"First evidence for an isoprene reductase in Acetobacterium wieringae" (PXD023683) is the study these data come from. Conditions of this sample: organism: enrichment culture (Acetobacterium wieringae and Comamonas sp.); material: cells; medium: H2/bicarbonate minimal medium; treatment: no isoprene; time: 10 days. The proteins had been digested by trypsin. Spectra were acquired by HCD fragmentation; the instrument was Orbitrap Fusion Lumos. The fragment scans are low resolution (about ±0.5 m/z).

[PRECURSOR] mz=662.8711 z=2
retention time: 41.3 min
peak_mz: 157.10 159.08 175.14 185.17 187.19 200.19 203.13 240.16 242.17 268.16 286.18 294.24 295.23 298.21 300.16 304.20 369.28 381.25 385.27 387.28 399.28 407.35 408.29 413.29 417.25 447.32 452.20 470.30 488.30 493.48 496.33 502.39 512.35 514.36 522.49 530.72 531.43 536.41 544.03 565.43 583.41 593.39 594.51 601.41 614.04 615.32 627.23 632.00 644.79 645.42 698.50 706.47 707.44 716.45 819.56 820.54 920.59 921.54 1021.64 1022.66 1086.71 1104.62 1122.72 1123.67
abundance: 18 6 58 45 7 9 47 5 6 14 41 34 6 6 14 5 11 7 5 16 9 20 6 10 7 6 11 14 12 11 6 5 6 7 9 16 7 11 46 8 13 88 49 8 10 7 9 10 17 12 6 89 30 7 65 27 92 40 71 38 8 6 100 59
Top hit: TTTTTLLGEIFK
Chance of being right: 50%
Alternative assignments: TTTTTLLGELFK 50%
Explained peaks under the best match: 294.24 is y2, 407.35 is y3, 536.41 is y4, 593.39 is y5, 706.47 is y6, 819.56 is y7, 920.59 is y8, 1021.64 is y9, 1122.72 is y10, 203.13 is b2, 304.20 is b3, 502.39 is y9-H2O++, 1104.62 is y10-H2O, 185.17 is b2-H2O, 286.18 is b3-H2O, 387.28 is b4-H2O, 488.30 is b5-H2O, 601.41 is b6-H2O, 175.14 is a2, 408.29 is y3 M+1, 707.44 is y6 M+1, 820.54 is y7 M+1, 921.54 is y8 M+1, 1022.66 is y9 M+1, 1123.67 is y10 M+1